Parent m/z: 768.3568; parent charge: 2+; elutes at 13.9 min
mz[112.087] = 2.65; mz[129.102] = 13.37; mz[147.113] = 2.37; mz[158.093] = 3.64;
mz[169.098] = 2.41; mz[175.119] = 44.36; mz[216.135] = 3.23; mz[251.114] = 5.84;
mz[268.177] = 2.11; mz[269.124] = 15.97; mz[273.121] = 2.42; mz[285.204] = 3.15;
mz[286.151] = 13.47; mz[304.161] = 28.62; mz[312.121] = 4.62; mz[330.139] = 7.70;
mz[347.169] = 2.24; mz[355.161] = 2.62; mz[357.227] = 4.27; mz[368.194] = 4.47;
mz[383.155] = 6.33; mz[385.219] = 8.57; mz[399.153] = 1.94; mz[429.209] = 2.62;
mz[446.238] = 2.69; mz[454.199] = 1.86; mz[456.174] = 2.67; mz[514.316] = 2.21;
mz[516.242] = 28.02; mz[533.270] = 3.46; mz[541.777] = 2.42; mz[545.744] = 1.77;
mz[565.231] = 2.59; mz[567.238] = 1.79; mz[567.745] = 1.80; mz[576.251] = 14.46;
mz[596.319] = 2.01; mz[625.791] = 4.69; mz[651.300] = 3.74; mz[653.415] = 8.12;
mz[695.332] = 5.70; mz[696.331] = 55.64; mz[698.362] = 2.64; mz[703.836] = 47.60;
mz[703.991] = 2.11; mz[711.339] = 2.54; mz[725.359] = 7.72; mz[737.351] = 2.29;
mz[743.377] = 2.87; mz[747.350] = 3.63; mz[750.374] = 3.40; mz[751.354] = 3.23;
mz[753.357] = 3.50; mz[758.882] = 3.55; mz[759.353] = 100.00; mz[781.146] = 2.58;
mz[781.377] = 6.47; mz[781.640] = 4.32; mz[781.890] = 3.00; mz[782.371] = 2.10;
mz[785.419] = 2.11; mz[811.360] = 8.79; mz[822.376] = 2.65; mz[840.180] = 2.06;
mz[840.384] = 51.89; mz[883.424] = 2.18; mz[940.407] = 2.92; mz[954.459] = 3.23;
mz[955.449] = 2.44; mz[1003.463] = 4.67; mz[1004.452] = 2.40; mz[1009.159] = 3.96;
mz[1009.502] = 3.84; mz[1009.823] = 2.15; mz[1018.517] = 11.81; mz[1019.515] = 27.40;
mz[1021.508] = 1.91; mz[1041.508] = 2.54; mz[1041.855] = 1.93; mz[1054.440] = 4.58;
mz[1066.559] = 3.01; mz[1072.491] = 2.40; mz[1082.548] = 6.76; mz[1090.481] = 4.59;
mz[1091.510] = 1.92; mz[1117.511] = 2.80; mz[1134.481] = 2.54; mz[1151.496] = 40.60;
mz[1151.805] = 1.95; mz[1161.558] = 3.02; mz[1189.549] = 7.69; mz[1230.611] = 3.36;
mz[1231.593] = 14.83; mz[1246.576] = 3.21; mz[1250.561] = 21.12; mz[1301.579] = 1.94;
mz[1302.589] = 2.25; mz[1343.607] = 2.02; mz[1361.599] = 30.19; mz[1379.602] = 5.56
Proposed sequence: ERVPNEDYSVGDR
How sure: high, 99%
Also possible: none found
PTMs: none
Elemental formula: C63H98N20O25
Calculated monoisotopic mass: 1534.7012 Da
Bond coverage: 12 of 12
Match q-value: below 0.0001
Source protein: Transcription termination/antitermination protein NusA (nusA, B2UQQ4)
Organism: Akkermansia muciniphila
Measured neutral mass: 1534.699 Da
Interpreted peaks:
mz,ion
112.087,immonium R-NH3
158.093,y(1)-NH3+
175.119,y(1)+
269.124,b(2)-NH3+
273.121,y(2)-NH3+
286.151,b(2)+
330.139,y(3)-NH3+
347.169,y(3)+
357.227,a(3)+
368.194,b(3)-NH3+
385.219,b(3)+
429.209,y(4)-NH3+
446.238,y(4)+
456.174,int(PNED)
516.242,y(5)-NH3+
533.270,y(5)+
545.744,b(9)++
567.745,y(10)-NH3++
576.251,y(10)++
596.319,b(5)+
625.791,y(11)++
695.332,y(12)-NH3++
696.331,y(6)+
703.836,y(12)++
725.359,b(6)+
759.353,p-H2O++
811.360,y(7)+
822.376,b(7)-H2O+
840.384,b(7)+
940.407,y(8)+
1054.440,y(9)+
1090.481,b(9)+
1134.481,y(10)-NH3+
1151.496,y(10)+
1161.558,a(10)+
1189.549,b(10)+
1246.576,b(11)+
1250.561,y(11)+
1361.599,b(12)+

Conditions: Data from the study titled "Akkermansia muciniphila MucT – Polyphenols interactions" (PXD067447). Taxonomy: Akkermansia muciniphila ATCC BAA-835. Conditions of this sample: strain: MucT (ATCC BAA-835); material: cells; medium: basal medium; treatment: vehicle control; time: 12 h. The proteins underwent trypsin digestion. Spectra were recorded on Orbitrap Exploris 480 using HCD fragmentation.